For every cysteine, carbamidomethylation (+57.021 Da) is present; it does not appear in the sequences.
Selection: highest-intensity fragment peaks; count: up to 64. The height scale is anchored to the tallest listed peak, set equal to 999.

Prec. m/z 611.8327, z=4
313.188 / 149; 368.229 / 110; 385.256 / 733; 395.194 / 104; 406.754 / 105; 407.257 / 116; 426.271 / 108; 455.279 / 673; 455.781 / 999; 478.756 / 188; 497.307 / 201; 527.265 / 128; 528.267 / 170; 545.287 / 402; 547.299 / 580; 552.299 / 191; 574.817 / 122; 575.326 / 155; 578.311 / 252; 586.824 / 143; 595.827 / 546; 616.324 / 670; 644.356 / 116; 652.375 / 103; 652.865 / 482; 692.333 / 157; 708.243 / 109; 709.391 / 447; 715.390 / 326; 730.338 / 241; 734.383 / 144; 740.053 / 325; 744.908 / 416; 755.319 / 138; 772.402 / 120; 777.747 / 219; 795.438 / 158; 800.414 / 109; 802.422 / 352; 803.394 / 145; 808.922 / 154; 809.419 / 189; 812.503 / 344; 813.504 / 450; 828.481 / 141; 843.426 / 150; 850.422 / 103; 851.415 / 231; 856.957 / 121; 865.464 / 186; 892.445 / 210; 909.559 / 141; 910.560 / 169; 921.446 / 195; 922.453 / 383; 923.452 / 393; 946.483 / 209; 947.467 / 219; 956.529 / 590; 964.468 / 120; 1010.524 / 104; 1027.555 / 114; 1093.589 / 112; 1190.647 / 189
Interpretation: ILKVESGNDAINPHGAIVACPLR
Confidence: high
Molecular formula: C106H178N32O32S | Monoisotopic mass: 2443.3006 Da | Explained intensity: 43% | Bond coverage: 13 of 22 | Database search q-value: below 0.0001 | Organism: Myxococcus xanthus | Observed mass: 2443.302 Da | Residues whose order the peaks leave open: K3-N8, I11-N12, G15-A16, P21-R23
Labelled peaks: 368.23 y3-NH3 | 385.26 y3 | 478.76 b9++ | 528.27 y4-NH3 | 545.29 y4 | 547.30 y10++ | 595.83 y11++ | 616.32 y5 | 709.39 y13++ | 715.39 y6 | 740.05 y21+++ | 777.75 y22+++ | 800.41 b16-NH3++ | 802.42 y15++ | 808.92 b16++ | 809.42 b16++ iso1 | 828.48 y7 | 856.96 b17-NH3++ | 865.46 b17++ | 956.53 y9 | 1010.52 b10-NH3 | 1093.59 y10 | 1190.65 y11
Another precursor seems to contribute: VPAQMPPEAPPELVAKR (3+), giving 527.27 b5 | 812.50 y7 | 909.56 y8 | 921.45 b9

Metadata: In terms of species, the sample is from Myxococcus xanthus DK 1622. Experimental condition: strain: DK1622 background; material: cells. Protease for the digest: trypsin. Instrument: Orbitrap Exploris 480; fragmentation: HCD.